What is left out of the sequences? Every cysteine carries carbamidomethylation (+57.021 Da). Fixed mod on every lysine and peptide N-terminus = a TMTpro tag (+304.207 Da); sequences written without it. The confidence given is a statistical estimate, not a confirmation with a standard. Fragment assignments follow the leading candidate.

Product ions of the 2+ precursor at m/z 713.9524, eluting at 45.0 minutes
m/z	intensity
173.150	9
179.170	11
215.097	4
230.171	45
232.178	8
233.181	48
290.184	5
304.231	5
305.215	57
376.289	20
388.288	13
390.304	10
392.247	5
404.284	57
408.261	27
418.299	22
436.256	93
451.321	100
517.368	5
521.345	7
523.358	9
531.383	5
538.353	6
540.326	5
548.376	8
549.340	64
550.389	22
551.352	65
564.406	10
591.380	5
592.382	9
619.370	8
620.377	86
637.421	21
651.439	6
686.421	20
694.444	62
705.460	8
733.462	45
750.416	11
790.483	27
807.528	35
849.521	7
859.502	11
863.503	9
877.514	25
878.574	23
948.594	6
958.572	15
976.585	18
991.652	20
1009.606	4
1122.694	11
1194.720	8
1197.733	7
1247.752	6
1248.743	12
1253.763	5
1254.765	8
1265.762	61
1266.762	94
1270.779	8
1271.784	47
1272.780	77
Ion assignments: y1+ at 451.321 | y2+ at 550.389 | y3+ at 637.421 | y4+ at 694.444 | y5+ at 807.528 | y7+ at 991.652 | b1+ at 436.256 | b2+ at 549.340 | b3+ at 620.377 | b4+ at 733.462 | b5+ at 790.483 | b6+ at 877.514 | b7+ at 976.585 | b6-H2O+ at 859.502 | b7-H2O+ at 958.572 | a1+ at 408.261 | a2+ at 521.345 | a3+ at 592.382 | a6+ at 849.521 | a7+ at 948.594 | whole tag at 305.215
Call: MLALGSVK (confident, 99%)
Modified residues: only the fixed ones
Molecular formula: C52[13C]14H117N11[15N]4O16S
Calculated monoisotopic mass: 1425.8875 Da
Mass error: +2.0 ppm
Backbone bonds with an ion: 7 of 7
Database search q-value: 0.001
Source protein: Importin-9 (IPO9, Q96P70)
Residues: 451-458
Organism: Homo sapiens

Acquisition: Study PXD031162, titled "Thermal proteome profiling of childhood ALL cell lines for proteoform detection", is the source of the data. Origin (species): Homo sapiens. Thermal proteome profiling of 20 childhood B cell precursor acute lymphoblastic leukemia cell lines was used to detect functional proteoform groups from peptide melting curves and to link proteoform thermal stability to drug sensitivity. Each TMTpro 16-plex set combines eight heating temperatures (41–63 °C) of two cell lines and was deeply fractionated by HiRIEF before LC-MS/MS. Conditions of this sample: material: cells; health: childhood B cell precursor acute lymphoblastic leukemia; extract: soluble protein after heat treatment; fraction: 56. The sample was digested using trypsin. MS2 spectra: HCD, acquired on Q Exactive HF.